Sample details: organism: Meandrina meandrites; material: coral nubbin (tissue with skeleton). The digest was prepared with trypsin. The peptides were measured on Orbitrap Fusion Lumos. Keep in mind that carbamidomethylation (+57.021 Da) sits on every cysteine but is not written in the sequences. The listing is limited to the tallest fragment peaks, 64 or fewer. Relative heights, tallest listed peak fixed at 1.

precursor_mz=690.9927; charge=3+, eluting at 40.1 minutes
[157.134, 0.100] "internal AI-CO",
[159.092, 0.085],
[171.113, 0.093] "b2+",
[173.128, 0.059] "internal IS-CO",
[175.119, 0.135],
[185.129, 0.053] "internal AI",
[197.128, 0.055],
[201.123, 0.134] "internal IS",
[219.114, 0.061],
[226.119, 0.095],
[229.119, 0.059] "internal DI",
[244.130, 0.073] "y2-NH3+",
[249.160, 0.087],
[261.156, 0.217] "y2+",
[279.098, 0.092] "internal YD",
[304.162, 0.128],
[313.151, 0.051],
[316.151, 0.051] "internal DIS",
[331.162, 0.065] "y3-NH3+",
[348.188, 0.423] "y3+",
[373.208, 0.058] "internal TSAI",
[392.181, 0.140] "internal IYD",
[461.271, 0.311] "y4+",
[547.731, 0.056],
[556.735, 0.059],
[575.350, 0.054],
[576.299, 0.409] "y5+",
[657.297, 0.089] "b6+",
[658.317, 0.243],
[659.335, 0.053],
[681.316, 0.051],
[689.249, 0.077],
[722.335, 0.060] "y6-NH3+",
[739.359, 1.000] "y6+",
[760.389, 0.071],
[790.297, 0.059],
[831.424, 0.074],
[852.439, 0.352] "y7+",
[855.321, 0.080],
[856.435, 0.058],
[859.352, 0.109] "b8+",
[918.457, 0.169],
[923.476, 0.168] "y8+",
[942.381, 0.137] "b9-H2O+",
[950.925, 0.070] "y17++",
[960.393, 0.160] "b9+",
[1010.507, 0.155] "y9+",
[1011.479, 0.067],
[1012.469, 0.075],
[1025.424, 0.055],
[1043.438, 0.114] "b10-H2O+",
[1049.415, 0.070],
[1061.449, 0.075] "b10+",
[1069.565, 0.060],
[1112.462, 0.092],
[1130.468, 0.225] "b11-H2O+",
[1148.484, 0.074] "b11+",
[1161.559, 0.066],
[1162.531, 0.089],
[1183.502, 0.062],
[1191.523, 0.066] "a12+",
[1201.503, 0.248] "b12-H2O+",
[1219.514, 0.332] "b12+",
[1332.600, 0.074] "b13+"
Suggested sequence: GLYGEHSDTTSAIYDISNK
Confidence: 0.99
Mods: none | Error: +1.0 ppm | Intensity explained: 71% | Bonds covered: 12 of 18 | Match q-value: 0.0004 | Measured neutral mass: 2069.956 Da